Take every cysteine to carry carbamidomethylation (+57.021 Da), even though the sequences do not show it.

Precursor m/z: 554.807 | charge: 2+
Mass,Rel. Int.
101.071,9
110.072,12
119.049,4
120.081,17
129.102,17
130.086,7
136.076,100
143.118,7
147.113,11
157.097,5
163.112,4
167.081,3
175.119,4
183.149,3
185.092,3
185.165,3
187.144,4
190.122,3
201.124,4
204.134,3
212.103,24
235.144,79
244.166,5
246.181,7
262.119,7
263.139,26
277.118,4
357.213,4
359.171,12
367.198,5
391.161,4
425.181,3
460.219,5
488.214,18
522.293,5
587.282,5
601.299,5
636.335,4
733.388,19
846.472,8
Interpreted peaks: y(1) +K 147.113; y(2) +V 246.181; y(4) +FE 522.293; y(5) +N 636.335; y(6) +P 733.388; y(6)++ 367.198; y(7) +L 846.472; b(2) +YV 263.139; y(1)-H2O 129.102; y(1)-NH3 130.086; y(3)-H2O 357.213; a(2) 235.144; int. PN 212.103; int. NF 262.119; int. FE 277.118; int. PNF 359.171; int. NFE 391.161; int. PNFE 488.214; int. PNFEV 587.282; imm. F 120.081; imm. Y 136.076
Top hit: YVLPNFEVK (very strong)
Modified residues: none
Theoretical neutral mass: 1107.5964 Da
Intensity explained: 81%
Bonds covered: 6 of 8
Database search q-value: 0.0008
Measured neutral mass: 1107.599 Da
Residues the ladder does not order: Y1-V2, F6-E7

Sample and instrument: Taxon: Equus caballus. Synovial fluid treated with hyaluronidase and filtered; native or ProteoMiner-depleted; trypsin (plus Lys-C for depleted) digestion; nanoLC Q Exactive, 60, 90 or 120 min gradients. Digestion protease: trypsin. The experiment used Q Exactive as its mass spectrometer.